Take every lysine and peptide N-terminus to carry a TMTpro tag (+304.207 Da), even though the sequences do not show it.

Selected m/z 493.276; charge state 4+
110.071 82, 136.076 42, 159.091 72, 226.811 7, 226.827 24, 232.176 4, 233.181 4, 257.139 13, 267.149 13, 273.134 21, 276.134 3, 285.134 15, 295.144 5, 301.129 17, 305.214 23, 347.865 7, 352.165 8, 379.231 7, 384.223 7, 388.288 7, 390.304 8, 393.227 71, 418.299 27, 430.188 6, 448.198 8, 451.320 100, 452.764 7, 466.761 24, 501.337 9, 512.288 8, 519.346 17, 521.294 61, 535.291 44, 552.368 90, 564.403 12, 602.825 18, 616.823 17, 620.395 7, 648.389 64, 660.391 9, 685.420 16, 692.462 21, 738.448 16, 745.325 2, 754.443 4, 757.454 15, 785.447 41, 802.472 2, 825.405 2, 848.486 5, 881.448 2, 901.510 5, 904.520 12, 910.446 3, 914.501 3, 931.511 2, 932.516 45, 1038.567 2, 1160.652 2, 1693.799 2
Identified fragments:
- 451.32: y1
- 552.37: y2
- 738.45: y3
- 901.51: y4
- 1038.57: y5
- 418.30: b1
- 519.35: b2
- 648.39: b3
- 785.45: b4
- 393.23: b4^2+
- 932.52: b5
- 466.76: b5^2+
- 535.29: b6^2+
- 616.82: b7^2+
- 501.34: b2-H2O
- 384.22: b4-H2O^2+
- 914.50: b5-H2O
- 390.30: a1
- 620.40: a3
- 757.45: a4
- 904.52: a5
- 257.14: internal HF-CO
- 273.13: internal HY-CO
- 285.13: internal HF
- 301.13: internal HY
- 448.20: internal FHY
- 110.07: imm(H)
- 136.08: imm(Y)
- 159.09: imm(W)
- 305.21: cleaved tag
Possible sequences:
1. LTEHFHYWTK | very strong
Modifications: only the fixed ones
Chemical formula: C82[13C]14H138N18[15N]4O22
Monoisotopic mass: 1969.0707 Da
Matched intensity: 77%
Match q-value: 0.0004
Order taken from the database: none

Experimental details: Proteins were proteolysed with trypsin. Mass spectrometer used: Orbitrap Fusion Lumos.